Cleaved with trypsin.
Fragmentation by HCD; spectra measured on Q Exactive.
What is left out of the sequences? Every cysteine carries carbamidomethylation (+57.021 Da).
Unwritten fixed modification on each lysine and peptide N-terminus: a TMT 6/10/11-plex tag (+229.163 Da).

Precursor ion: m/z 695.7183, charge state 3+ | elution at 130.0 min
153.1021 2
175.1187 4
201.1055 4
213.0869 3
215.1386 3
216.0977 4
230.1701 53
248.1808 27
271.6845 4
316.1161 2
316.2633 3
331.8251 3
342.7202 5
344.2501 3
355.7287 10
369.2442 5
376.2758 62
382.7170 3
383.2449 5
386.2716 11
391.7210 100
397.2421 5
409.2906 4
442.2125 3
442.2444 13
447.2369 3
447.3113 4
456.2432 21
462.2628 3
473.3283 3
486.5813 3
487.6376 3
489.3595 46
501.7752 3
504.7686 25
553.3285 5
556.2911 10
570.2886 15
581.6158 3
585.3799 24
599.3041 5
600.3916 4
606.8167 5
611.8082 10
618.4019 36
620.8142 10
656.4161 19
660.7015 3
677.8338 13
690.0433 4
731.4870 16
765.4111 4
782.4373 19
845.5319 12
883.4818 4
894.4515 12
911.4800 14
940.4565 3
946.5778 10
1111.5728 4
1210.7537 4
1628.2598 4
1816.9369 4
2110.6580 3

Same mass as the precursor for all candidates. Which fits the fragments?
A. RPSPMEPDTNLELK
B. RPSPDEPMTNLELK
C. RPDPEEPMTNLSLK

Choice B, RPSPDEPMTNLELK.

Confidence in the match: high, 99%
Fragment assignments: 213.0869 internal PD | 216.0977 internal TN | 230.1701 whole tag | 376.2758 y(1)+ | 382.7170 b(5)-H2O++ | 386.2716 b(1)+ | 391.7210 b(5)++ | 447.2369 b(6)-H2O++ | 456.2432 b(6)++ | 489.3595 y(2)+ | 504.7686 b(7)++ | 553.3285 b(3)-NH3+ | 570.2886 b(8)++ | 600.3916 y(3)-H2O+ | 611.8082 b(9)-H2O++ | 618.4019 y(3)+ | 620.8142 b(9)++ | 677.8338 b(10)++ | 690.0433 parent-NH3+++ | 731.4870 y(4)+ | 765.4111 b(5)-NH3+ | 782.4373 b(5)+ | 845.5319 y(5)+ | 883.4818 a(6)+ | 894.4515 b(6)-NH3+ | 911.4800 b(6)+ | 946.5778 y(6)+